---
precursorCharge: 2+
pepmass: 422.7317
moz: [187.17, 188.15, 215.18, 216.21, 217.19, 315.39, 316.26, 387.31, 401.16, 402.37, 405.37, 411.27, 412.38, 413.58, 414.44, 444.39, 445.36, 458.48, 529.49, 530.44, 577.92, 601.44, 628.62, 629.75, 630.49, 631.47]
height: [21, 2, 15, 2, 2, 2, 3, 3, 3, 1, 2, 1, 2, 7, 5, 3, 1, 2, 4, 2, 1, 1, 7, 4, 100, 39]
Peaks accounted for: 315.39 (y3 +APK); 444.39 (y4 +E); 630.49 (y5 +W); 215.18 (b2 +TL); 401.16 (b3 +W); 601.44 (b5 +EA); 187.17 (a2); 445.36 (y4 M+1); 631.47 (y5 M+1)
Proposed peptides: {"TLWEAPK": "95%"}
Mods: none
Chemical formula: C40H61N9O11
Theoretical neutral mass: 843.4491 Da
Intensity explained: 79%
Bond coverage: 4 of 6
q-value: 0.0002
Observed mass: 843.449 Da
Residues whose order the peaks leave open: T1-L2, P6-K7

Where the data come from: Sample: Selaginella moellendorffii. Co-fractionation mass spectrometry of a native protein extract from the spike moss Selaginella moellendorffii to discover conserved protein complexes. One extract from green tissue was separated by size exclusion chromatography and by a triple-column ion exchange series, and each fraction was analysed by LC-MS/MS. Sample details: run type: fraction series; material: green tissue; extract: native protein extract, size exclusion chromatography; fraction: SEC fraction 23. Peptides were produced with trypsin as the protease. Spectrometer: Orbitrap Fusion Lumos. Fragment masses are of low resolution, good to about 0.5 m/z.